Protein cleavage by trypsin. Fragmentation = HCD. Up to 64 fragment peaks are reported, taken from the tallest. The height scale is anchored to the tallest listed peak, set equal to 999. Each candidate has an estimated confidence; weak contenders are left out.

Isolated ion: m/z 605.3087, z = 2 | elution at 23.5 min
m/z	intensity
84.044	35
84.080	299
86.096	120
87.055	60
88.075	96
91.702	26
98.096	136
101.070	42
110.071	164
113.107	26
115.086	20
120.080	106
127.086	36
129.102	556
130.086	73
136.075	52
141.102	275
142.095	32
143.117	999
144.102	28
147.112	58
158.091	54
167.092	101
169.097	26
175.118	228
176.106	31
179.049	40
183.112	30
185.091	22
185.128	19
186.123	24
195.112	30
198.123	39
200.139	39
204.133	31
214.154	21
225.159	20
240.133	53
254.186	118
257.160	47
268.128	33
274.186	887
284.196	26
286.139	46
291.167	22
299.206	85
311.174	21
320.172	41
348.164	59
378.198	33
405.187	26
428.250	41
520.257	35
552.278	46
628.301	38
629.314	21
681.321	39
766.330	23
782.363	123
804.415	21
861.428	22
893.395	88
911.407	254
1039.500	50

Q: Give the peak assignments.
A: y1 +R at 175.118; y2 +V at 274.186; y4 +YD at 552.278; y5 +E at 681.321; y6 +T at 782.363; y7 +E at 911.407; y8 +K at 1039.500; y8²⁺ at 520.257; b2 +[Carbamidomethyl]-LK at 299.206; b3 +E at 428.250; y1-NH3 at 158.091; y2-NH3 at 257.160; y4-NH3²⁺ at 268.128; y7-H2O at 893.395; a1 at 143.117; immonium E-H2O at 84.044; immonium K-NH3 at 84.080; immonium L/I at 86.096; immonium Y at 136.075

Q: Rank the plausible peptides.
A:
1. [Carbamidomethyl]-LKETEYDVR, probability 90%

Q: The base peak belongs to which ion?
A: m/z: 143.117 | Ion: a1 | Description: the first residue (L), charge 1+, minus CO

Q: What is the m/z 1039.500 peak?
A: m/z: 1039.500 | Ion: y8 | Description: the last 8 residues (KETEYDVR), charge 1+